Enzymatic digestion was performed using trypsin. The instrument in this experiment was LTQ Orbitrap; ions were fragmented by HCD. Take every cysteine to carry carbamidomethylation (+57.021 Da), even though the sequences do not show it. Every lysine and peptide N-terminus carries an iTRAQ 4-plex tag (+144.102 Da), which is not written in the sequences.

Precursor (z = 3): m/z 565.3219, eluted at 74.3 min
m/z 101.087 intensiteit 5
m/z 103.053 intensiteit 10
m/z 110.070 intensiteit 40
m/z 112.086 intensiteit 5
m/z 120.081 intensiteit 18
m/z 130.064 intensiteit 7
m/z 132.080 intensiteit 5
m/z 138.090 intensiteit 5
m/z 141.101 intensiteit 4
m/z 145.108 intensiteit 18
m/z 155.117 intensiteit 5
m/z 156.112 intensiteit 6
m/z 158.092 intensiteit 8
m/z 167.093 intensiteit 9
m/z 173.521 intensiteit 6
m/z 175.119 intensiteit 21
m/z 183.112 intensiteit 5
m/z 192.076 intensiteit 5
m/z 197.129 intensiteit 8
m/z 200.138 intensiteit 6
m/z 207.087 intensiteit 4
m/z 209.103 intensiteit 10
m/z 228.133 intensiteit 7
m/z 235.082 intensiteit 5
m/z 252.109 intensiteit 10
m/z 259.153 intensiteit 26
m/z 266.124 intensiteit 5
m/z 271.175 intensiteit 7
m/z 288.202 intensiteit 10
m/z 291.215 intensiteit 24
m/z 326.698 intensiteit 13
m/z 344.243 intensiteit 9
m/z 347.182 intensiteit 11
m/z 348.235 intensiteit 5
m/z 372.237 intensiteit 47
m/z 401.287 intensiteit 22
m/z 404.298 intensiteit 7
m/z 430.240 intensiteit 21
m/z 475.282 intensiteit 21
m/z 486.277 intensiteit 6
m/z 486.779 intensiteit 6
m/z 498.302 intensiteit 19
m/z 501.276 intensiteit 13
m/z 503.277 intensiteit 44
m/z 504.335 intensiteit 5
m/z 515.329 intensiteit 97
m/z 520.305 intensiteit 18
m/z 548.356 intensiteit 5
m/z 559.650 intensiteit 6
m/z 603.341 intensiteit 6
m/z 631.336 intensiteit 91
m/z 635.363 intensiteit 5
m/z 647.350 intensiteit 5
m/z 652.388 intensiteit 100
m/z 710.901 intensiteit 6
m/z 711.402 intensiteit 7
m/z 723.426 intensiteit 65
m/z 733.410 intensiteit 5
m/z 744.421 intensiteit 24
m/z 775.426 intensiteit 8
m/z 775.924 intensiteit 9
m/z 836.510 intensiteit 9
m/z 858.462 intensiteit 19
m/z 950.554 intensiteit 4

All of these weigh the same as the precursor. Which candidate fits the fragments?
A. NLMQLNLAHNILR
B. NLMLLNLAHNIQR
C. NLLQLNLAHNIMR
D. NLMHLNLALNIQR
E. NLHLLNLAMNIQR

A, which is NLMQLNLAHNILR.

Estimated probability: 90%
Annotated peaks:
  110.070 imm H
  112.086 imm R-17
  145.108 cleaved tag
  158.092 y(1)-17
  175.119 y(1)
  200.138 int. LN-28
  209.103 int. AH
  228.133 int. LN
  252.109 int. HN
  259.153 b(1)
  271.175 y(2)-17
  288.202 y(2)
  326.698 y(5)^2
  344.243 a(2)
  372.237 b(2)
  401.287 y(3)
  475.282 a(3)
  486.277 int. LMQL
  498.302 y(4)-17
  503.277 b(3)
  515.329 y(4)
  559.650 parent-17^3
  603.341 a(4)
  631.336 b(4)
  635.363 y(5)-17
  647.350 b(10)^2
  652.388 y(5)
  723.426 y(6)
  744.421 b(5)
  836.510 y(7)
  858.462 b(6)
  950.554 y(8)